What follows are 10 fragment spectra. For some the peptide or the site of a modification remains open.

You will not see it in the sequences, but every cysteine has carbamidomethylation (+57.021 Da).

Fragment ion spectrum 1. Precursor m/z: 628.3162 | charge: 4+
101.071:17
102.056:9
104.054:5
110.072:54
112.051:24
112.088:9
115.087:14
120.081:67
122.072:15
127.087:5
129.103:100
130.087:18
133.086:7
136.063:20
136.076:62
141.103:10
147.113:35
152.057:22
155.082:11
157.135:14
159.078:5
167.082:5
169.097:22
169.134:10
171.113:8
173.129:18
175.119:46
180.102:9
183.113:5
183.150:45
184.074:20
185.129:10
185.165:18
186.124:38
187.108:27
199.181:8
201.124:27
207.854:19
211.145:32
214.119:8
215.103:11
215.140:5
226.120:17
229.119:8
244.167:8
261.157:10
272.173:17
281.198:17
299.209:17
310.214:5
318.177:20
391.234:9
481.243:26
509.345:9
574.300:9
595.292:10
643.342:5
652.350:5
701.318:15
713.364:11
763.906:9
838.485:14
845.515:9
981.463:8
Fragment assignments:
- 147.113: y1 +K
- 261.157: y2 +N
- 318.177: y3 +G
- 481.243: y4 +Y
- 701.318: y6 +GY
- 186.124: b2 +GK
- 299.209: b3 +L
- 509.345: b5 +PI
- 129.103: y1-H2O
- 130.087: y1-NH3
- 169.097: b2-NH3
- 281.198: b3-H2O
- 141.103: b3-H2O++
- 310.214: int. PIV
- 110.072: immonium H
- 136.076: immonium Y
Proposed peptides: {"GKLPIVNVTALHGGS[+79.9663]PSTGYYGNK": "45%", "GKLPIVNVT[+79.9663]ALHGGSPSTGYYGNK": "25%", "GKLPIVNVTALHGGSPS[+79.9663]TGYYGNK": "15%", "none of these": "15%"}
These differ only in where the modification sits.

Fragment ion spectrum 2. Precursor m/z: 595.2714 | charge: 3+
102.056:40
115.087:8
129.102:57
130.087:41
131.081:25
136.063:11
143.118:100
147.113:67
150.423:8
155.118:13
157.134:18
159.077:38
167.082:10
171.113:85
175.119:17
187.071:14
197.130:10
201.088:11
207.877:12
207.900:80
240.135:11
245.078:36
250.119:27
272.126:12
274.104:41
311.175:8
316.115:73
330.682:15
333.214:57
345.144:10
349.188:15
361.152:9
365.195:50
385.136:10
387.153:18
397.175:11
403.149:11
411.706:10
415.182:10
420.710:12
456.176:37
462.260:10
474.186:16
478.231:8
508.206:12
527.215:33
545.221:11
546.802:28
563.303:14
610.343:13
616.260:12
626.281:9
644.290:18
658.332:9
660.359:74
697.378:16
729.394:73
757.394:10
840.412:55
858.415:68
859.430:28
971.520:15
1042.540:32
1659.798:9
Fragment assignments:
- 147.113: y1 +K
- 333.214: y3 +SV
- 462.260: y4 +E
- 563.303: y5 +T
- 660.359: y6 +P
- 330.682: y6++
- 171.113: b2 +VA
- 644.290: b7
- 129.102: y1-H2O
- 130.087: y1-NH3
- 365.195: y7-H3PO4++
- 858.415: y8-H3PO4
- 1042.540: y10-H3PO4
- 240.135: b3-H2O
- 311.175: b4-H2O
- 626.281: b7-H2O
- 143.118: a2
- 272.126: int. EAA
- 274.104: int. SAD
- 316.115: int. ADE
- 345.144: int. ASAD
- 387.153: int. ADEA
- 403.149: int. SADE
- 415.182: int. PTES
- 102.056: immonium E
Proposed peptides: {"VASADEAALES[+79.9663]PTESVK": "99%"}

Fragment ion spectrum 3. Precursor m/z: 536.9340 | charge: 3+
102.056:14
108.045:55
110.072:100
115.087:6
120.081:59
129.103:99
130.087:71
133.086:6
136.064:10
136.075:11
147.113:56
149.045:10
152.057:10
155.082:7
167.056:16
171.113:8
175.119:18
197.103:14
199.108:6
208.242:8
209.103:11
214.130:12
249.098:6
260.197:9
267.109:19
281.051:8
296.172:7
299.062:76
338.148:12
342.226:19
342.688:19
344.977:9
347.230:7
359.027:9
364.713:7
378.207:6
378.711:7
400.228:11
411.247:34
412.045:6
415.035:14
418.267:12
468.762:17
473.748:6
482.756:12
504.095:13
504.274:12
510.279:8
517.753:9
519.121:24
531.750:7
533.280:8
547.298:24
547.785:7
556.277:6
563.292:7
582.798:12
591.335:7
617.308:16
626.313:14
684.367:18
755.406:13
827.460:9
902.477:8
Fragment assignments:
- 147.113: y1 +K
- 260.197: y2 +L
- 347.230: y3 +S
- 418.267: y4 +A
- 684.367: y6 +HE
- 342.688: y6++
- 755.406: y7 +A
- 378.207: y7++
- 902.477: y8 +F
- 214.130: b2 +GR
- 342.226: b3 +K
- 531.750: b9++
- 129.103: y1-H2O
- 130.087: y1-NH3
- 197.103: b2-NH3
- 411.247: b4-H3PO4
- 378.711: b7-H3PO4++
- 827.460: b8-H3PO4
- 482.756: b9-H3PO4++
- 582.798: b11-H3PO4++
- 626.313: b12-H3PO4++
- 504.274: precursor-H3PO4+++
- 171.113: int. PT-CO
- 199.108: int. PT
- 209.103: int. AH
- 249.098: int. HE-H2O
- 267.109: int. HE
- 338.148: int. AHE
- 102.056: immonium E
- 110.072: immonium H
- 120.081: immonium F
Proposed peptides: {"GRKS[+79.9663]PTFAHEASLK": "95%"}

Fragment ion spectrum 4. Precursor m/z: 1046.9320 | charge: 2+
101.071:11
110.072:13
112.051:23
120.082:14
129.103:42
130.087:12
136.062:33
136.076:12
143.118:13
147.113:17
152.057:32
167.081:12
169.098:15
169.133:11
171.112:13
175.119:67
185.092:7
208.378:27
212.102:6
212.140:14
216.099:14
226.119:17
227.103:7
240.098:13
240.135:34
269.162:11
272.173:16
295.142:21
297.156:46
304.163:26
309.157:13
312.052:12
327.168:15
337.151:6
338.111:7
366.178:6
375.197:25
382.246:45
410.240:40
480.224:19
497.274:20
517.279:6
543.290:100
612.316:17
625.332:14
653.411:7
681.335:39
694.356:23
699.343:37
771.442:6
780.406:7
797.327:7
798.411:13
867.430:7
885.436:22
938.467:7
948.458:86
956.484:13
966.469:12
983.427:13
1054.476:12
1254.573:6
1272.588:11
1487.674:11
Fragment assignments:
- 175.119: y1 +R
- 304.163: y2 +E
- 375.197: y3 +A
- 543.290: y5 +PA
- 797.327: y7 +SS[+79.9663]
- 983.427: y9 +SV
- 1054.476: y10 +A
- 171.112: b2 +GL
- 338.111: b3 +S[+79.9663]
- 612.316: y6-H3PO4
- 699.343: y7-H3PO4
- 798.411: y8-H3PO4
- 885.436: y9-H3PO4
- 956.484: y10-H3PO4
- 1272.588: y13-H3PO4
- 1487.674: y15-H3PO4
- 240.135: b3-H3PO4
- 297.156: b4-H3PO4
- 410.240: b5-H3PO4
- 497.274: b6-H3PO4
- 625.332: b7-H3PO4
- 143.118: a2
- 169.098: int. PA
- 216.099: int. SQ
- 101.071: immonium Q
Proposed peptides: {"GLS[+79.9663]GLSQSNDASVSS[+79.9663]PAAER": "95%"}

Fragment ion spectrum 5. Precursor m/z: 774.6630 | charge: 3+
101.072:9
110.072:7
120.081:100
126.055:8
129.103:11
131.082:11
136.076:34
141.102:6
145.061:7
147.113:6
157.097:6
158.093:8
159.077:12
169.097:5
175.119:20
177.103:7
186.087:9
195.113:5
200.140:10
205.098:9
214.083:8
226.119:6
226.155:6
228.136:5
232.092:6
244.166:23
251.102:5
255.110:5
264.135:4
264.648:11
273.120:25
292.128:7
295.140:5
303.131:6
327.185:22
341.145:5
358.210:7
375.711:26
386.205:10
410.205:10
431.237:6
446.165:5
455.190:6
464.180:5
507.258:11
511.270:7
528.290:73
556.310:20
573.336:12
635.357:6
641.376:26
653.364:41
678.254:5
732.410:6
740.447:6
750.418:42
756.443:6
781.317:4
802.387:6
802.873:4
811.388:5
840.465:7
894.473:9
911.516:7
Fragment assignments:
- 175.119: y1 +R
- 431.237: y4 +AGQ
- 528.290: y5 +P
- 264.648: y5++
- 641.376: y6 +L
- 740.447: y7 +V
- 911.516: y9 +GN
- 232.092: b3 +SSG
- 303.131: b4 +A
- 158.093: y1-NH3
- 511.270: y5-NH3
- 894.473: y9-NH3
- 214.083: b3-H2O
- 226.119: int. PAG
- 678.254: int. PNYGMD
- 101.072: immonium Q
- 136.076: immonium Y
Proposed peptides: {"SSGAST[+79.9663]PNYGMDYGNVLPAGQR": "35%", "SSGASTPNYGMDY[+79.9663]GNVLPAGQR": "25%", "SSGASTPNY[+79.9663]GMDYGNVLPAGQR": "15%", "SSGAS[+79.9663]TPNYGMDYGNVLPAGQR": "10%"}
These differ only in where the modification sits.

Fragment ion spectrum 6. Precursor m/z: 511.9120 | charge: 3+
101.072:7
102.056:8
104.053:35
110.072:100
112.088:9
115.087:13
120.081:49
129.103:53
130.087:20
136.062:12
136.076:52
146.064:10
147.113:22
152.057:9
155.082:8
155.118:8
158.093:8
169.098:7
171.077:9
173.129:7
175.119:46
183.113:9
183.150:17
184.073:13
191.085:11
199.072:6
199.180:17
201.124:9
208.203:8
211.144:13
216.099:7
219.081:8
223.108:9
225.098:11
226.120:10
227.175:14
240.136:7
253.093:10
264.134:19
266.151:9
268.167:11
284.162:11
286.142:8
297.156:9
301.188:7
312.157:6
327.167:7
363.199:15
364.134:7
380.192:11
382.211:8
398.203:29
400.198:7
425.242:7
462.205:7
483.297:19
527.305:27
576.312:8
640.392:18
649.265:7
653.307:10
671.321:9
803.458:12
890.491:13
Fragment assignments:
- 147.113: y1 +K
- 216.099: b2 +QS
- 129.103: y1-H2O
- 130.087: y1-NH3
- 199.072: b2-NH3
- 312.157: b3-NH3
- 101.072: a1
- 301.188: a3
- 110.072: immonium H
- 120.081: immonium F
Proposed peptides: {"QSLTS[+79.9663]FQHAGHLK": "30%", "QSLT[+79.9663]SFQHAGHLK": "25%", "none of these": "45%"}
These differ only in where the modification sits.

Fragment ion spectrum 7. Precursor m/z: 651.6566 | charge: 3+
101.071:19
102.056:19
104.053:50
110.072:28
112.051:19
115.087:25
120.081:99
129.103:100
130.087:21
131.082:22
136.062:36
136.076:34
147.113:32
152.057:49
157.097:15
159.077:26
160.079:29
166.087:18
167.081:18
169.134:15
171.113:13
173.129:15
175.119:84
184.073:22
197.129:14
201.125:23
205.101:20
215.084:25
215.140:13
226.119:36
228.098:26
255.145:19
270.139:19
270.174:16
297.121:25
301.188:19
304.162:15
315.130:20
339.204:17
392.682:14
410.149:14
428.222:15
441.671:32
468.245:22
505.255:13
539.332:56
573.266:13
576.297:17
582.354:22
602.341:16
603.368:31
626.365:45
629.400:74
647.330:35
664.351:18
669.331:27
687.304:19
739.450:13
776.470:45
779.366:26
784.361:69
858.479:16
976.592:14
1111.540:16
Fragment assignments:
- 175.119: y1 +R
- 539.332: y5
- 626.365: y6 +S
- 739.450: y7 +L
- 255.145: y2-NH3
- 428.222: b8-H3PO4++
Proposed peptides: {"KLS[+79.9663]RDDSASSSLSPVAPR": "35%", "KLSRDDS[+79.9663]ASSSLSPVAPR": "30%", "KLSRDDSASS[+79.9663]SLSPVAPR": "5%", "KLSRDDSAS[+79.9663]SSLSPVAPR": "5%", "none of these": "25%"}
These differ only in where the modification sits.

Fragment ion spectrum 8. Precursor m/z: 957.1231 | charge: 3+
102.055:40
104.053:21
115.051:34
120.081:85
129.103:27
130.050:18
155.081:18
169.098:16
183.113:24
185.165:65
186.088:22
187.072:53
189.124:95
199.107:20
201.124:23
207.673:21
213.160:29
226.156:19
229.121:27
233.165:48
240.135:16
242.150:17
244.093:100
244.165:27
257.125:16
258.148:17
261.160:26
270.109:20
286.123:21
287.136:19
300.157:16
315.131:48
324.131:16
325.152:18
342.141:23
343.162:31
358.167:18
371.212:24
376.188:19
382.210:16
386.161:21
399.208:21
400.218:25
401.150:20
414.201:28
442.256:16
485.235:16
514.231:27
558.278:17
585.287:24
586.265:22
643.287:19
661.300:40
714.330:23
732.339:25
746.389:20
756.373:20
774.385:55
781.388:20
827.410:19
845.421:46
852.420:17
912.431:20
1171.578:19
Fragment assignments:
- 189.124: y2 +VA
- 261.160: b2 +FL
- 376.188: b3 +D
- 661.300: b6 +GPM
- 774.385: b7 +I
- 845.421: b8 +A
- 1171.578: b12
- 300.157: y3-H2O
- 414.201: y5-H2O
- 485.235: y6-H2O
- 643.287: b6-H2O
- 756.373: b7-H2O
- 827.410: b8-H2O
- 233.165: a2
- 746.389: a7
- 186.088: int. AGG
- 242.150: int. AGI
- 244.093: int. GGE
- 257.125: int. AAGG
- 270.109: int. DGP
- 286.123: int. GPM
- 315.131: int. AGGE
- 343.162: int. GGEV
- 399.208: int. GPMI
- 401.150: int. DGPM
- 102.055: immonium E
- 104.053: immonium M
- 120.081: immonium F
Proposed peptides: {"FLDGPMIAPTAGIGSSQMLS[+79.9663]GLAAAGGEVA": "45%", "FLDGPMIAPTAGIGS[+79.9663]SQMLSGLAAAGGEVA": "5%", "FLDGPMIAPTAGIGSS[+79.9663]QMLSGLAAAGGEVA": "5%", "none of these": "45%"}
These differ only in where the modification sits.

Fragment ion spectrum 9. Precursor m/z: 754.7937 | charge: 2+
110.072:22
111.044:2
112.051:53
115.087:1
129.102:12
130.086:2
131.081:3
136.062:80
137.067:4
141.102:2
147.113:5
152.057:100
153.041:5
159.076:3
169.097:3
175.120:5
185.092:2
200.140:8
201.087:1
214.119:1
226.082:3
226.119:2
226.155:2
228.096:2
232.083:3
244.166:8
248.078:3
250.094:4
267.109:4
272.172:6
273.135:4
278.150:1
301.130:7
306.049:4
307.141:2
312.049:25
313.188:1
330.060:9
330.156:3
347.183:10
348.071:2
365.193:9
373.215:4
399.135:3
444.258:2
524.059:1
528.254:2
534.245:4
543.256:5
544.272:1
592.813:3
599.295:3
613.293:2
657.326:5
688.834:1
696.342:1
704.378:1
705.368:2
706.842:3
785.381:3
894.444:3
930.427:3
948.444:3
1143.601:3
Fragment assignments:
- 147.113: y1 +K
- 244.166: y2 +P
- 365.193: b3 +NIH
- 528.254: b4 +Y
- 599.295: b5 +A
- 129.102: y1-H2O
- 130.086: y1-NH3
- 226.155: y2-H2O
- 313.188: y3-H3PO4
- 544.272: y6-H3PO4
- 347.183: b3-H2O
- 200.140: a2
- 110.072: immonium H
Proposed peptides: {"NIHYAT[+79.9663]SSSGS[+79.9663]PK": "35%", "NIHYATS[+79.9663]SSGS[+79.9663]PK": "30%", "none of these": "35%"}
These differ only in where the modification sits.

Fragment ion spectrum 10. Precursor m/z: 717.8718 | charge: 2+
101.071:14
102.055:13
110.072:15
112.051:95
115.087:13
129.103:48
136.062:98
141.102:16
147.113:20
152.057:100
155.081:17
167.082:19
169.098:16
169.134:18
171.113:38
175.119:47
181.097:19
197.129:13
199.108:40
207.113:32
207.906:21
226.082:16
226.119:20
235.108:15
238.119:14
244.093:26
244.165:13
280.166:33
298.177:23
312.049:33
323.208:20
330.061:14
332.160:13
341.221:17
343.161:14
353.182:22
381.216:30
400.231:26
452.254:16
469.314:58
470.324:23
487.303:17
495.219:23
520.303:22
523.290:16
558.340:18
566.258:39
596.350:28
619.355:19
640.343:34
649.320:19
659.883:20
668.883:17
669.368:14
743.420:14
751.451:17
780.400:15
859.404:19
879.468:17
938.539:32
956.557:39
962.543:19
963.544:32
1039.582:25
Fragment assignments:
- 147.113: y1 +K
- 487.303: y4 +PSR
- 558.340: y5 +A
- 956.557: y9
- 199.108: b2 +TP
- 298.177: b3 +V
- 129.103: y1-H2O
- 938.539: y9-H2O
- 1039.582: y10-H3PO4
- 520.303: y10-H3PO4++
- 181.097: b2-H2O
- 280.166: b3-H2O
- 381.216: b4-H3PO4
- 859.404: b8-H2O
- 171.113: a2
- 668.883: precursor-H3PO4++
Proposed peptides: {"TPVT[+79.9663]PTSIAPSRK": "99%"}

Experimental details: Species: Neurospora crassa. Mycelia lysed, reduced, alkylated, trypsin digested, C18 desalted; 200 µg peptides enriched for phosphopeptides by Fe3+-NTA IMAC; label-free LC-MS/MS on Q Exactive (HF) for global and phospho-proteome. Digestion was done with trypsin.